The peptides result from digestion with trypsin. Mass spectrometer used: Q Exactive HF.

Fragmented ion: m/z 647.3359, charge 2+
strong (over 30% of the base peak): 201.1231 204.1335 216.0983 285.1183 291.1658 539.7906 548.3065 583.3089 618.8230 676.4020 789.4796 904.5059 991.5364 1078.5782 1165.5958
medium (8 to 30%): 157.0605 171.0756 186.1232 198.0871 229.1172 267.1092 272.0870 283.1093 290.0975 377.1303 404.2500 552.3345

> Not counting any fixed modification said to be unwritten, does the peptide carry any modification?
None.

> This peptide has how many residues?
Its length is 14 residues.

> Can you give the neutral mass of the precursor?
Mass (neutral) 1292.657 Da, computed as (m/z − 1.00728) × 2.

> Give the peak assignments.
204.1335: y2 +GK | 291.1658: y3 +S | 404.2500: y4 +L | 548.3065: y6 +GS | 676.4020: y7 +K | 789.4796: y8 +L | 904.5059: y9 +D | 991.5364: y10 +S | 1078.5782: y11 +S | 539.7906: y11++ | 1165.5958: y12 +S | 583.3089: y12++ | 618.8230: y13++ +A | 216.0983: b3 +GAS | 186.1232: y2-H2O | 198.0871: b3-H2O | 285.1183: b4-H2O | 201.1231: int SL | 229.1172: int DL | 272.0870: int SSD-H2O | 290.0975: int SSD | 377.1303: int SSSD

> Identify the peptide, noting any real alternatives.
1. GASSSDLKGSLSGK - 0.99

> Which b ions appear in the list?
b3.

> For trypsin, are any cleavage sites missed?
Missed sites: 1, after K8.

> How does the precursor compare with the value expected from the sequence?
A theoretical m/z of 647.3359 puts the error at 0.0 ppm.

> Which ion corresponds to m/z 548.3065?
m/z 548.3065 is identified as y6, representing the last 6 residues (GSLSGK), charge 1+.